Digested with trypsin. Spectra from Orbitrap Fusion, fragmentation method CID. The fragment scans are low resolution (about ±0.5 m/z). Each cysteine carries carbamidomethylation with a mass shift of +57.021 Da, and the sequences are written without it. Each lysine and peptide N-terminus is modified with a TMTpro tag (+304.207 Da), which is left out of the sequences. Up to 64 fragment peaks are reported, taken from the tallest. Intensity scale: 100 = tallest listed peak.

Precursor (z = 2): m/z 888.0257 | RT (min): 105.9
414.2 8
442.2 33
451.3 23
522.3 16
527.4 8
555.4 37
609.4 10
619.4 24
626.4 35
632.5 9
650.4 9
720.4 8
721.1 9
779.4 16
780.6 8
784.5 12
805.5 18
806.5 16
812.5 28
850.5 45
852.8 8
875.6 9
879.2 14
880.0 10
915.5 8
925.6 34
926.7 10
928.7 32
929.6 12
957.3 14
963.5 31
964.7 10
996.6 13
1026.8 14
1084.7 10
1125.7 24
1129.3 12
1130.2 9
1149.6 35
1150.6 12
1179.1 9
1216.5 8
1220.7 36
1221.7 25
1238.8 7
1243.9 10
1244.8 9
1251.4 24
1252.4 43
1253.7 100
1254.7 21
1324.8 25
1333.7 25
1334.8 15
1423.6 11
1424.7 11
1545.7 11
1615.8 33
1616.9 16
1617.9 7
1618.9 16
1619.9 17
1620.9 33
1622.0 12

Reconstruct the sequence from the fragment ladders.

Given a precursor m/z of 888.0257 and a charge of 2+, the neutral mass equals 1774.037 Da.

Stepping through the y ions from the C-terminus, beginning from water plus a proton (19.018):
y1 451.3: +432.3 = K(+304.21)
y2 522.3: +71.0 = A
y3 650.4: +128.1 = Q
y4 779.4: +129.0 = E
y5 850.5: +71.1 = A
y6 963.5: +113.0 = L/I
y7 1149.6: +186.1 = W
y8 1220.7: +71.1 = A
y9 1333.7: +113.0 = L/I
Intact peptide (MH+) less the final y ion: 441.3 = H with the terminal +304.21

b series (read from the N-terminus; start 1.007, a proton):
b1 442.2: +441.2 = H with the terminal +304.21
b2 555.4: +113.2 = L/I
b3 626.4: +71.0 = A
b4 812.5: +186.1 = W
b5 925.6: +113.1 = L/I
b6 996.6: +71.0 = A
b7 1125.7: +129.1 = E
b8 1253.7: +128.0 = Q
b9 1324.8: +71.1 = A
Subtract the last b ion from the whole peptide (MH+, less water): 432.2 = K(+304.21)

HIAWLAEQAK is the matched peptide, and its calculated mass is 1774.039 Da. Note that the steps do not separate L from I.

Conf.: confident
Ions assigned: 1253.7 = b8, 850.5 = y5, 555.4 = b2, 1220.7 = y8, 1149.6 = y7, 626.4 = b3, 925.6 = b5, 442.2 = b1, 963.5 = y6, 812.5 = b4, 1333.7 = y9, 1221.7 = y8+i, 1324.8 = b9, 1125.7 = b7, 451.3 = y1, 1254.7 = b8+i, 522.3 = y2, 779.4 = y4, 1334.8 = y9+i, 879.2 = precursor-H2O(2+), 996.6 = b6, 1150.6 = y7+i, 784.5 = a4, 926.7 = b5+i, 650.4 = y3, 632.5 = y3-H2O, 414.2 = a1, 527.4 = a2, 780.6 = y4+i